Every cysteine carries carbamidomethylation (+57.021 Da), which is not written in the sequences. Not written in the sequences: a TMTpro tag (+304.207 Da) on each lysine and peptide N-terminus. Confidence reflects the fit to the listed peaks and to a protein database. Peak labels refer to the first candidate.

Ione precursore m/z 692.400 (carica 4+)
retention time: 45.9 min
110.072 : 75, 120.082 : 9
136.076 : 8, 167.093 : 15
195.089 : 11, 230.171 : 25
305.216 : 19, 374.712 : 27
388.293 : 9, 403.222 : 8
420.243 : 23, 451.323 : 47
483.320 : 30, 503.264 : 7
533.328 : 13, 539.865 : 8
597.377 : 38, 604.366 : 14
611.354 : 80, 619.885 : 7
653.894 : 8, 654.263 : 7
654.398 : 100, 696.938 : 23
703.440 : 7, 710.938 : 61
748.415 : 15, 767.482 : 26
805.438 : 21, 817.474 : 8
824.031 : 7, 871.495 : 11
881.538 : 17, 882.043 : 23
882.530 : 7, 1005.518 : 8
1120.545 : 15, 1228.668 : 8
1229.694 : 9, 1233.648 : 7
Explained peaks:
ion	m/z
y(1) +K	451.32
y(2) +C	611.35
y(3) +H	748.42
y(3)++	374.71
y(4) +G	805.44
y(4)++	403.22
y(6) +AE	1005.52
y(6)++	503.26
y(7) +D	1120.55
b(1) +D	420.24
b(2) +L	533.33
b(3)++ +K	483.32
b(4)++ +L	539.87
b(5)++ +D	597.38
b(6)++ +N	654.40
b(7)++ +I	710.94
b(8)++ +L	767.48
b(9)++ +L	824.03
b(10)++ +D	881.54
internal GH-CO	167.09
internal GH	195.09
H immonium	110.07
intact tag	305.22
b(10)++ isotope	882.04
Call: DLKLDNILLDAEGHCK (99%)
PTMs: only the fixed ones
Matched intensity: 81%
Bonds covered: 14 of 15
Protein's organism: Mus musculus
Stretches of unproven order: A11-E12

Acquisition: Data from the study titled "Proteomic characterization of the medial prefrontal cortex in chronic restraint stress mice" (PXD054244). Derived from Mus musculus. Experimental condition: material: medial prefrontal cortex. The peptides result from digestion with trypsin. Instrument | Orbitrap Fusion Lumos.